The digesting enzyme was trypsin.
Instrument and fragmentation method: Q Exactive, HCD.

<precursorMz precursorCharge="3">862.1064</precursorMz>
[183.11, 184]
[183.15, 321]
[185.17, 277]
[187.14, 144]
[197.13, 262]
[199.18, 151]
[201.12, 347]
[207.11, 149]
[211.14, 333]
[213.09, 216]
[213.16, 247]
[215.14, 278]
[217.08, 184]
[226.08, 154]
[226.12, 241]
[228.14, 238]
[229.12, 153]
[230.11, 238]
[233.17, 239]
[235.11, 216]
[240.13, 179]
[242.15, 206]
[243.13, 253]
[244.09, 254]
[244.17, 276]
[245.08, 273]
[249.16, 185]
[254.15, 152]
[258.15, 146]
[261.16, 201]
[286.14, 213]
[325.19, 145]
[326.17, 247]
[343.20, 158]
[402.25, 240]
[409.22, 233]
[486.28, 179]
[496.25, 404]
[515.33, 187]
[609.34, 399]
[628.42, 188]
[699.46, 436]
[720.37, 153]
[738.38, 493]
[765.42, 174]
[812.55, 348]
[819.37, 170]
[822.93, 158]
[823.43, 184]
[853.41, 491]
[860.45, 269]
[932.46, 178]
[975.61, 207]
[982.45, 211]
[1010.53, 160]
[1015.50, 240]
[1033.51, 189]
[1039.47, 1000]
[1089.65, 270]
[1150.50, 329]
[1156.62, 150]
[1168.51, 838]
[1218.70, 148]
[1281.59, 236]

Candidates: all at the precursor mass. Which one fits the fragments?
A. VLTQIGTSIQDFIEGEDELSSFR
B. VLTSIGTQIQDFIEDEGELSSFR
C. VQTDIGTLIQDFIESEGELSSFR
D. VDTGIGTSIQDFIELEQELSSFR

A: VLTQIGTSIQDFIEGEDELSSFR.

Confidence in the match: 0.99
Peak annotations:
mz,ion
185.17,a2
213.16,b2
325.19,internal LTQ-H2O
343.20,internal LTQ
409.22,y3
496.25,y4
609.34,y5
720.37,y6-H2O
738.38,y6
853.41,y7
982.45,y8
1039.47,y9
1150.50,y10-H2O
1156.62,b11
1168.51,y10
1281.59,y11